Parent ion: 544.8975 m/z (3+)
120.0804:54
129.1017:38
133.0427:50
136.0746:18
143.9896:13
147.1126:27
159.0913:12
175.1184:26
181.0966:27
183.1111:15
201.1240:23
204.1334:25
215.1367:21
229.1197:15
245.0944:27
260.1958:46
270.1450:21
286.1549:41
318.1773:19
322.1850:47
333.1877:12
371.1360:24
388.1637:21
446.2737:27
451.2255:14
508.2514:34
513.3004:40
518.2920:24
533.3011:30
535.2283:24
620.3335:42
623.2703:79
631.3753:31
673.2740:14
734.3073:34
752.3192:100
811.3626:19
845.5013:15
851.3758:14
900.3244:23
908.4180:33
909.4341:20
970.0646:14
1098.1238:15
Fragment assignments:
120.0804 Imm-F
133.0427 Imm-C(cam)
175.1184 y1
322.1850 y2
371.1360 b3-NH3
388.1637 b3
451.2255 y3
508.2514 y4
535.2283 b4
623.2703 y5
734.3073 y6-H2O
752.3192 y6
851.3758 y7
Potential peptides:
1. QVC(+57.02)FSC(+57.02)VEN(+0.98)GEFR (99%)
Mods: carbamidomethylation on C3, carbamidomethylation on C6 and deamidation on N9
Error: -0.1 ppm
Backbone bonds with an ion: 9 of 12
From protein: Probable clathrin heavy chain 1 (chc-1, P34574)
Residues: 1257-1269
Neutral mass: 1631.671 Da
Order not fixed by the main ion series: Q1-C3, S5-C6

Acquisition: Taxonomy: Caenorhabditis elegans. Sample details: material: embryos; treatment: heat stress (26 °C); extract: GFP-Trap immunoprecipitation. Protein cleavage by trypsin. Data were collected with HCD fragmentation on Orbitrap Exploris 480.